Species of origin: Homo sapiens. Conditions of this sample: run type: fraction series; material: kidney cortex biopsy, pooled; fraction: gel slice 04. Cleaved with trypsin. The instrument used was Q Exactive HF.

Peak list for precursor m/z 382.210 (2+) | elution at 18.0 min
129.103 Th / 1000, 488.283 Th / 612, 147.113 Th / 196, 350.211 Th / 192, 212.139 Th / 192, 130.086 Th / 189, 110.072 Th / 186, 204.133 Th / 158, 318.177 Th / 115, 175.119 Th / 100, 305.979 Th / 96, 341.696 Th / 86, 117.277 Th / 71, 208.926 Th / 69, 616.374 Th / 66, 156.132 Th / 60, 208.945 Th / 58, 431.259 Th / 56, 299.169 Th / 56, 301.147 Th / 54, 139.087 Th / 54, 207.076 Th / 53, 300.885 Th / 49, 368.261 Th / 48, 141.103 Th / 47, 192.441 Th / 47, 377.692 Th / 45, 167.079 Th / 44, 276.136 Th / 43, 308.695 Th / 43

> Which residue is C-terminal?
It is lysine (K).

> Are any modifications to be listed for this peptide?
Yes. Modification(s): oxidation on M1.

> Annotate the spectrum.
- y1+ +K, 147.113
- y2+ +G, 204.133
- y3+ +N, 318.177
- y4+ +L, 431.259
- y5+ +G, 488.283
- y6+ +K, 616.374
- y6++, 308.695
- b2+ +M(ox)K, 276.136
- y1-H2O+, 129.103
- y1-NH3+, 130.086
- y3-NH3+, 301.147
- b2-CH4SO+, 212.139
- precursor-CH4SO++, 350.211

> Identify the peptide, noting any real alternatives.
M(ox)KGLNGK
Estimated confidence: 0.99
Competing matches: n/a

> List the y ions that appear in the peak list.
y1, y2, y3, y4, y5 and y6.

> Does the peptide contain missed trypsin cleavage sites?
Yes; the enzyme missed 1, after K2.